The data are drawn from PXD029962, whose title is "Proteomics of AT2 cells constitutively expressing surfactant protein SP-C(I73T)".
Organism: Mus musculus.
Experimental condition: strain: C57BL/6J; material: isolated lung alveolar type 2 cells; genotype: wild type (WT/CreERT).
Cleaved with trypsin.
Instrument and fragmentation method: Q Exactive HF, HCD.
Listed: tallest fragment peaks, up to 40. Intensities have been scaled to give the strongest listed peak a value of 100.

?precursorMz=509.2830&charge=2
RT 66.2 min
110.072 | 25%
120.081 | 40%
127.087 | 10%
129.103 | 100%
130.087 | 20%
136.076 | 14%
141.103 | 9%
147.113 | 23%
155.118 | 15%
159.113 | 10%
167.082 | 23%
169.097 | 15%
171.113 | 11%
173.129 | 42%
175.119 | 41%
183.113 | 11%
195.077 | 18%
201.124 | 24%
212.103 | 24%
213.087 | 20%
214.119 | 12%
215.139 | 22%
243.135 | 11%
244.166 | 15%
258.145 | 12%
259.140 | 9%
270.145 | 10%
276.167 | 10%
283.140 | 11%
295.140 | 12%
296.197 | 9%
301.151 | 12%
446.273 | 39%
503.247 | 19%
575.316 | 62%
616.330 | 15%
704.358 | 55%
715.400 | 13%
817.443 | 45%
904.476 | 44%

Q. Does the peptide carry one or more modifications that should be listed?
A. The answer is no.

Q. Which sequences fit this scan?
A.
* LSLEEGLTR | very high, 99%

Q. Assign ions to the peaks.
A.
175.119 y1
276.167 y2
446.273 y4
575.316 y5
704.358 y6
817.443 y7
904.476 y8
201.124 b2
259.140 y2-NH3
183.113 b2-H2O
296.197 b3-H2O
173.129 a2
171.113 int GL
215.139 int LT
243.135 int LE

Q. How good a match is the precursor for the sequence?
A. The m/z calculates to 509.2824, so the error is +1.2 ppm.

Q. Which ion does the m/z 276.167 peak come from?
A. The peak at m/z 276.167 comes from y2, that is, the last 2 residues (TR), charge 1+.

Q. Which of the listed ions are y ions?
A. y1, y2, y4, y5, y6, y7 and y8.